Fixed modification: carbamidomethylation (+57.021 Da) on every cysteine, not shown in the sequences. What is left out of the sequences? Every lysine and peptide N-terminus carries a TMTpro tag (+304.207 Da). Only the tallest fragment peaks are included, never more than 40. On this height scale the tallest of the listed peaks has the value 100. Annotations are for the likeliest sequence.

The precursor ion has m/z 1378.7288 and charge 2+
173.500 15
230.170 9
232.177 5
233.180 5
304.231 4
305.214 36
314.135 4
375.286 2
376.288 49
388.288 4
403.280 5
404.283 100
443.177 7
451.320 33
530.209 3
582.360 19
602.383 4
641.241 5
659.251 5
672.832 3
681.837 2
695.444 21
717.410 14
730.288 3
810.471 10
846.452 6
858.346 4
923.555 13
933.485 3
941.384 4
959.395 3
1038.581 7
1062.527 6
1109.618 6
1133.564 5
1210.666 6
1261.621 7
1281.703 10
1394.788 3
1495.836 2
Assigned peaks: 305.214 (intact tag); 314.135 (internal PTD); 376.288 (a(1)); 404.283 (b(1)); 443.177 (internal PTDE); 451.320 (y(1)); 530.209 (internal PTDES); 582.360 (y(2)); 602.383 (b(3)); 659.251 (internal PTDESE); 695.444 (y(3)); 717.410 (b(4)); 810.471 (y(4)); 846.452 (b(5)); 923.555 (y(5)); 933.485 (b(6)); 1038.581 (y(6)); 1062.527 (b(7)); 1109.618 (y(7)); 1133.564 (b(8)); 1210.666 (y(8)); 1261.621 (b(9)); 1281.703 (y(9)); 1394.788 (y(10)); 1495.836 (y(11))
Leading candidate: VPTDESEAQTLATADLDLMK
Match probability: 99%
Calculated monoisotopic mass: 2755.4447 Da
Precursor mass error: -0.6 ppm
Matched intensity: 83%
Cleavages seen: 18 of 19
Observed mass: 2755.443 Da
Order taken from the database: P2-T3

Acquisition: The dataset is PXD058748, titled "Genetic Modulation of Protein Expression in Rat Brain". Sample origin: Rattus norvegicus. Sample conditions: material: whole brain. Digestion of the proteins employed trypsin. Instrument used: Orbitrap Fusion. Fragmentation used: HCD.